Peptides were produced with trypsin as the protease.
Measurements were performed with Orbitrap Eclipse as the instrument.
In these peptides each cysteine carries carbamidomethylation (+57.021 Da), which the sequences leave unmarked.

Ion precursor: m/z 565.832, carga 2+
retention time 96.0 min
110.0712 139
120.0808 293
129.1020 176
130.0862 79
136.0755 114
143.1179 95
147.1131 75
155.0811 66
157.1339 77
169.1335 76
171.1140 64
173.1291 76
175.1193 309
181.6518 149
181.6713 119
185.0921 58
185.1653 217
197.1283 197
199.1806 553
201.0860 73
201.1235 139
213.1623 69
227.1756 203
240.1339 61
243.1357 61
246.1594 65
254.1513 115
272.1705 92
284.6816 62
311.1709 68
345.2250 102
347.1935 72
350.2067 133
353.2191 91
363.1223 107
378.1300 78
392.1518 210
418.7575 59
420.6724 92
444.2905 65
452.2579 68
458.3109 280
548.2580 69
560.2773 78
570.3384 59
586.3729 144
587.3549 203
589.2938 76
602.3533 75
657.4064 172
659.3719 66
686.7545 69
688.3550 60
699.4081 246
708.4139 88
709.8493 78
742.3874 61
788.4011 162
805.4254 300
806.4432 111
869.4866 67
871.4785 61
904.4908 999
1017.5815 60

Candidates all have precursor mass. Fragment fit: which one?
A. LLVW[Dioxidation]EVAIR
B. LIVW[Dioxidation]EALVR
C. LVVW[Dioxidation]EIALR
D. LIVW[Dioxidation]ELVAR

Result: D, LIVW[Dioxidation]ELVAR. Matched b and y ion counts: 7 for A, 7 for B, 3 for C and 9 for D.

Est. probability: 0.90
Ions assigned:
904.4908: y7
199.1806: a2
175.1193: y1
805.4254: y6
458.3109: y4
587.3549: y5
227.1756: b2
788.4011: y6-NH3
345.2250: y3
560.2773: int. IVW[Dioxidation]E
246.1594: y2
1017.5815: y8
570.3384: y5-NH3